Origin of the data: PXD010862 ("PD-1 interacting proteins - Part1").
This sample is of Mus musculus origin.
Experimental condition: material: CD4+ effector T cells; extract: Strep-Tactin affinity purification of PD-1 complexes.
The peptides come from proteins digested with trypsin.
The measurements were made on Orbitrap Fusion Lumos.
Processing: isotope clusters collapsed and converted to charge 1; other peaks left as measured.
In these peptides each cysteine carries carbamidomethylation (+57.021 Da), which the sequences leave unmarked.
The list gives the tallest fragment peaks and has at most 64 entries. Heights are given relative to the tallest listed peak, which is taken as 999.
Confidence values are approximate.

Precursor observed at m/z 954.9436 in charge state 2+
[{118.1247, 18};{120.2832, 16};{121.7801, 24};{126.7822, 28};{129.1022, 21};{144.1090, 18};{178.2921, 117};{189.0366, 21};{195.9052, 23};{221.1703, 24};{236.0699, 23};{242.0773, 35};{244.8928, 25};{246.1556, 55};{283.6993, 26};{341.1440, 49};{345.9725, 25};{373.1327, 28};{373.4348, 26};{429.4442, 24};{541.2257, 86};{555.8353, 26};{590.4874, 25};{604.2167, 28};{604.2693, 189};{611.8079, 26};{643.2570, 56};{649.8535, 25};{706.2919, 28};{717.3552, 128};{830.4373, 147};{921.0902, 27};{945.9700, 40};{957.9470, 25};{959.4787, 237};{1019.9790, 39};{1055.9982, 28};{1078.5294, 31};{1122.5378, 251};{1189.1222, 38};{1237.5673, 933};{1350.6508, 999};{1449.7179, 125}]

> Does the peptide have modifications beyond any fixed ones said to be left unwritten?
Nope.

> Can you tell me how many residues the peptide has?
A total of 17 residues.

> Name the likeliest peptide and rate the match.
AEDGSVIDYELIDQDAR (99%)

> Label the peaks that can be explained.
y2 246.1556 | y5 604.2693 | y6 717.3552 | y7 830.4373 | y8 959.4787 | y9 1122.5378 | y10 1237.5673 | y11 1350.6508 | y12 1449.7179 | b4 373.1327 | b6-18 541.2257